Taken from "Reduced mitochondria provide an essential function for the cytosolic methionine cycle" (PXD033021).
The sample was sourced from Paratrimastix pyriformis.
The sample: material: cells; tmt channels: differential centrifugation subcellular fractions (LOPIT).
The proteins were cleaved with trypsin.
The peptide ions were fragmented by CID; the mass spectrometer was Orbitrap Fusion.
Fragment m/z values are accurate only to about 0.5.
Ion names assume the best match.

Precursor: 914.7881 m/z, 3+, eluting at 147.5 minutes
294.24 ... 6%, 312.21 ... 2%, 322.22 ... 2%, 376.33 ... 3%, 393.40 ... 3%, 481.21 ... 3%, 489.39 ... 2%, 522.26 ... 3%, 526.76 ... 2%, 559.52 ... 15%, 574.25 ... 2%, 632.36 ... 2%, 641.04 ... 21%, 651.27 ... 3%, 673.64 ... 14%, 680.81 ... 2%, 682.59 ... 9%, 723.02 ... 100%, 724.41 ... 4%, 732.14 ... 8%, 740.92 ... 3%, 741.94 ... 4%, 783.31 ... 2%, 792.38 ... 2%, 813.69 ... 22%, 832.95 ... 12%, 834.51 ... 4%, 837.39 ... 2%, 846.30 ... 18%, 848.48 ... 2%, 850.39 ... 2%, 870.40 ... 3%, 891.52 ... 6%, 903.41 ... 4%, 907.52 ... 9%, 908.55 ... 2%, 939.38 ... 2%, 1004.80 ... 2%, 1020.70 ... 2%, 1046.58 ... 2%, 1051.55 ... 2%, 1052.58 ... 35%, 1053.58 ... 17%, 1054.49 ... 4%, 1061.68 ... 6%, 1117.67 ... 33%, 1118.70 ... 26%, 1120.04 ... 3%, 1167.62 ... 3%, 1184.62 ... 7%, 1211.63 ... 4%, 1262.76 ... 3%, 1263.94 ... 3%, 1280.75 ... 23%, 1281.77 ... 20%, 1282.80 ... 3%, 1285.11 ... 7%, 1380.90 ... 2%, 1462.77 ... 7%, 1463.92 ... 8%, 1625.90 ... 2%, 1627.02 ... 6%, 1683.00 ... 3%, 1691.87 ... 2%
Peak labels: 322.22 is y2; 376.33 is y3-17; 393.40 is y3; 522.26 is y4; 559.52 is y10^2; 641.04 is y11^2; 651.27 is y5; 682.59 is b9^2; 723.02 is b10-18^2; 732.14 is b10^2 or y13-18^2; 740.92 is y13^2; 813.69 is b11^2; 846.30 is y15^2; 907.52 is y8; 908.55 is y8 13C; 939.38 is b5; 1020.70 is y9; 1046.58 is b16^2; 1052.58 is b6; 1053.58 is b6 13C; 1117.67 is y10; 1118.70 is y10 13C; 1280.75 is y11; 1281.77 is y11 13C; 1462.77 is b10; 1625.90 is b11
Suggested sequence: (tmt)-C(cam)PYEC(cam)IPLTVYPIGQAEEAFR, probability 99%
PTMs: a TMT 6/10/11-plex tag on the N-terminus, carbamidomethylation on C1 and carbamidomethylation on C5; Calculated mass: 2741.3396 Da; Mass error: +1.0 ppm; Intensity explained: 72%; Species: Paratrimastix pyriformis; Residues the ladder does not order: C1-C5, P7-L8, G14-A16, F20-R21